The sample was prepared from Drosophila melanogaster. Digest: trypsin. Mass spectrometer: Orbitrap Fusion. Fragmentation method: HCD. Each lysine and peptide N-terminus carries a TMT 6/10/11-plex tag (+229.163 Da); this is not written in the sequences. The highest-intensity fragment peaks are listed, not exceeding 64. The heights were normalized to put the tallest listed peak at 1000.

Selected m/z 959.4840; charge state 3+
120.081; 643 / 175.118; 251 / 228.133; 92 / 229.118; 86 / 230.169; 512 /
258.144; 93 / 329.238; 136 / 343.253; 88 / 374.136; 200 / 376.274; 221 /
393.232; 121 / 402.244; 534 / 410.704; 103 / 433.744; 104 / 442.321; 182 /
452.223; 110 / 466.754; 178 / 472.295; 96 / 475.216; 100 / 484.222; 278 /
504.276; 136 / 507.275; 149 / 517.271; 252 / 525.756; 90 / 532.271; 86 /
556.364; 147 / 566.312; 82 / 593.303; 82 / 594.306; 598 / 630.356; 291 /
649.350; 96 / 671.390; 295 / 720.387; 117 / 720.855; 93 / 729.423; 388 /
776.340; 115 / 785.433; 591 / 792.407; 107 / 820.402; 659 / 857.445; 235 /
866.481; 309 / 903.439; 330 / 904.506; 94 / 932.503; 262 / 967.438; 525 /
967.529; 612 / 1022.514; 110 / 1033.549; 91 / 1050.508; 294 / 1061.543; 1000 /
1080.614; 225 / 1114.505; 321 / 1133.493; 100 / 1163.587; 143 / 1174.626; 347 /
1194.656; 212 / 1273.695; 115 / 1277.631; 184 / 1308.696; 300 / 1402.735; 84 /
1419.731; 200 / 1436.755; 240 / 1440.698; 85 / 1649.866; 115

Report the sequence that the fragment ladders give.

Precursor neutral mass is 2875.430 Da (m/z 959.4840, charge state 3+).

y series from the C-terminal end, starting value H2O + H+ (19.018):
y1 175.118: +156.100 = R
y3 402.244: +227.126 = a gap that may be A + R, or L/I + N, or Q + V (this step gives no order)
y4 517.271: +115.027 = D
y5 630.356: +113.085 = L/I
y6 729.423: +99.067 = V
y7 866.481: +137.058 = H
y8 967.529: +101.048 = T
y9 1080.614: +113.085 = L/I
y10 1194.656: +114.042 = N
y11 1308.696: +114.040 = N
y12 1436.755: +128.059 = Q
y14 1649.866: +213.111 = a gap that may be G + R, or N + V (this step gives no order)
Remaining mass between the last y ion and MH+: 1226.57 = a stretch of undetermined residues

Reading from the N-terminal end, the b series starts at a proton (1.007):
b1 393.232: +392.225 = Y with the terminal +229.16
b2 507.275: +114.043 = N
b3 594.306: +87.031 = S
b5 820.402: +226.096 = a gap that may be E + P (this step gives no order)
b6 967.438: +147.036 = M(+15.99)
b7 1114.505: +147.067 = F
b ion 1440.698: +326.193 = a stretch of undetermined residues

Given the precursor mass, the b ion at 1114.505 and the y ion at 1649.866 break bonds that are 113.07 apart: L/I

From these steps alone: YNS<gap 226.096>M(ox)FL<gap 213.111>QNNLTHVLD<gap 227.126>R. I and L are not distinguished.

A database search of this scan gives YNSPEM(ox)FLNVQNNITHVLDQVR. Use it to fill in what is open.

The gap of 226.096 is PE, calculated 226.095.
The gap of 213.111 is NV, calculated 213.111.
The gap of 227.126 is QV, calculated 227.127.
The peptide's calculated mass is 2875.449 Da.

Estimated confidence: highly likely
Ion assignments:
* 175.118 = y1+
* 402.244 = y3+
* 517.271 = y4+
* 630.356 = y5+
* 729.423 = y6+
* 866.481 = y7+
* 433.744 = y7++
* 967.529 = y8+
* 1080.614 = y9+
* 1194.656 = y10+
* 1308.696 = y11+
* 1436.755 = y12+
* 1649.866 = y14+
* 393.232 = b1+
* 507.275 = b2+
* 594.306 = b3+
* 820.402 = b5+
* 967.438 = b6+
* 1114.505 = b7+
* 1440.698 = b10+
* 1419.731 = y12-NH3+
* 903.439 = b6-CH4SO+
* 1050.508 = b7-CH4SO+
* 1163.587 = b8-CH4SO+
* 1277.631 = b9-CH4SO+
* 566.312 = a3+
* 792.407 = a5+
* 228.133 = internal LN
* 229.118 = internal LD
* 374.136 = internal PEM(ox)
* 120.081 = imm. F
* 230.169 = intact tag